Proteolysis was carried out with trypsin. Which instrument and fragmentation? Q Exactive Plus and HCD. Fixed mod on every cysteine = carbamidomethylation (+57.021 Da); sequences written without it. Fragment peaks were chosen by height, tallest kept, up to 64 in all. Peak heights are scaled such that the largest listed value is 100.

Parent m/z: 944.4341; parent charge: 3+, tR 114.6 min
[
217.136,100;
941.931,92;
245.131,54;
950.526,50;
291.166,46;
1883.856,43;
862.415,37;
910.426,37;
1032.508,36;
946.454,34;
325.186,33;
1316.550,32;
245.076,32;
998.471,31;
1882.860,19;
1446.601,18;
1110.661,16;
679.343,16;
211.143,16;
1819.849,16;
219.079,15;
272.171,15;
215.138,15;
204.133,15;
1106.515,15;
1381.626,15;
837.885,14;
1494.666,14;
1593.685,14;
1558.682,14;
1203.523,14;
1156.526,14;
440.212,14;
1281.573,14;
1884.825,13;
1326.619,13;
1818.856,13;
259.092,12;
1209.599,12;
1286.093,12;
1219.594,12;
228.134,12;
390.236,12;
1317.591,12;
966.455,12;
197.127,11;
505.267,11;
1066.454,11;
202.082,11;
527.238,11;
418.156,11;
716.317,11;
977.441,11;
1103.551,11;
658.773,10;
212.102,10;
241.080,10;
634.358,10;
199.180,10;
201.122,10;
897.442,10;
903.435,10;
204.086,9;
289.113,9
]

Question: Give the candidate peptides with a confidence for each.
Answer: LMSSNSTDLPLNIECFM[+15.9949]NDKDVSGK, probability 99%

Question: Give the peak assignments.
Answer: y2 204.133, a2 217.136, b2 245.131, int. SSN 289.113, y3 291.166, int. PLN 325.186, y4 390.236, int. NSTD 418.156, y5 505.267, y11^2 658.773, y8 862.415, y16^2 941.931, y17^2 998.471, y19^2 1106.515, y10 1156.526, y11 1316.550, y13 1558.682, y16-CH4SO 1818.856, y16-CH4SO 13C 1819.849, y16 1882.860

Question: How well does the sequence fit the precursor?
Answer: That is an error of -0.7 ppm, since the calculated m/z is 944.4347.